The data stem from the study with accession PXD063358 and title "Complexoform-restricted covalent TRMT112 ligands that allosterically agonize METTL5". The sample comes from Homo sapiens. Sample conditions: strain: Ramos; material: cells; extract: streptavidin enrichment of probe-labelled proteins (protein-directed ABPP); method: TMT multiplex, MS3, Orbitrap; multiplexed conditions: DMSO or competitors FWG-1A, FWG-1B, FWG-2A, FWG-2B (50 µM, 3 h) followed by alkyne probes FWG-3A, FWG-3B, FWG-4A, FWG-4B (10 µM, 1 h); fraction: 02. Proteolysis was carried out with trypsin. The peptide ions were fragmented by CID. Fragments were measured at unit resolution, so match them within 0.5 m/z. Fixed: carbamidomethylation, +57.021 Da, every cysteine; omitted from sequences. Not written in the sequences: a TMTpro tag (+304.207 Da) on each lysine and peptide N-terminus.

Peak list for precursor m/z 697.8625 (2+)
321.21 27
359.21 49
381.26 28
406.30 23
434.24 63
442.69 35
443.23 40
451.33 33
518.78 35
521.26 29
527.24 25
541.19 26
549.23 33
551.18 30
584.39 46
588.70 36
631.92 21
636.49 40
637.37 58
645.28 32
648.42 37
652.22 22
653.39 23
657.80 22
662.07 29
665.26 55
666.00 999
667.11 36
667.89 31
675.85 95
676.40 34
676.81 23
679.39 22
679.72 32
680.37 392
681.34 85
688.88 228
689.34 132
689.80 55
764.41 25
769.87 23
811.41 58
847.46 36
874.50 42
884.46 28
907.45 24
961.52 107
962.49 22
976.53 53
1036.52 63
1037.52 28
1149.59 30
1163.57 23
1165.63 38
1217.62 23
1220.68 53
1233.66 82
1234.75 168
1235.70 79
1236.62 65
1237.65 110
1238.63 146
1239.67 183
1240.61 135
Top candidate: ESGNSQELAR, 90%
Modified residues: only the fixed ones
Monoisotopic mass: 1393.7122 Da
Mass error: -1.3 ppm
Cleavages seen: 6 of 9
From protein: RNA N(6)-adenosine-methyltransferase METTL16 (METTL16, Q86W50)
Protein's organism: Homo sapiens
Peak assignments:
| m/z | ion |
|---|---|
| 359.21 | y3 |
| 406.30 | a1 |
| 434.24 | b1 |
| 521.26 | b2 |
| 688.88 | precursor-H2O++ |
| 874.50 | y8 |
| 907.45 | b6 |
| 961.52 | y9 |
| 962.49 | y9 M+1 |
| 1036.52 | b7 |
| 1037.52 | b7 M+1 |
| 1149.59 | b8 |
| 1220.68 | b9 |